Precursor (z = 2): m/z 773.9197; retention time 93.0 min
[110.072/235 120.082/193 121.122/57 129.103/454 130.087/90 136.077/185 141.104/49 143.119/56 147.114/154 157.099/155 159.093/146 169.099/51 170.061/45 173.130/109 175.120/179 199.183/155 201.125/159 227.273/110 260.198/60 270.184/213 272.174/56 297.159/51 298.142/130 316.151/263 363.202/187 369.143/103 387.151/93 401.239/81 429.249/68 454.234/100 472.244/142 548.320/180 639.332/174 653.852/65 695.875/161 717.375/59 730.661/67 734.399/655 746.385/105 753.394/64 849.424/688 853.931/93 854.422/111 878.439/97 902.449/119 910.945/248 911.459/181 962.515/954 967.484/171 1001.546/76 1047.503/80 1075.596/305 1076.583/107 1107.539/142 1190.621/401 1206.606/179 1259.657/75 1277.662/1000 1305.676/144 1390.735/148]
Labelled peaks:
mz,ion
175.120,y(1)
363.202,y(3)
548.320,y(4)
734.399,y(5)
849.424,y(6)
962.515,y(7)
1075.596,y(8)
1190.621,y(9)
1277.662,y(10)
639.332,y(10)²⁺
1390.735,y(11)
695.875,y(11)²⁺
157.099,b(2)
270.184,b(3)
472.244,b(5)
717.375,y(5)-NH3
1259.657,y(10)-H2O
454.234,b(5)-H2O
129.103,a(2)
173.130,internal IS-CO
201.125,internal IS
298.142,internal ISD-H2O
316.151,internal ISD
159.093,imm. W
Proposed peptide: GVISDILDWK[Carbamidomethyl]TSR
Probability: 0.90
Mods: carbamidomethylation on K10
Formula: C68H111N19O22
Monoisotopic mass: 1545.8151 Da
Precursor mass error: +6.3 ppm
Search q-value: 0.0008
Protein: Acetyl-CoA carboxylase 1 (ACACA, Q13085)
Position in protein: 2200-2212
Precursor neutral mass: 1545.825 Da
Order not shown by the fragments: G1-V2, T11-S12

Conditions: This sample is of Homo sapiens origin. Proteins were cut into peptides with trypsin. Acquired on Q Exactive with HCD.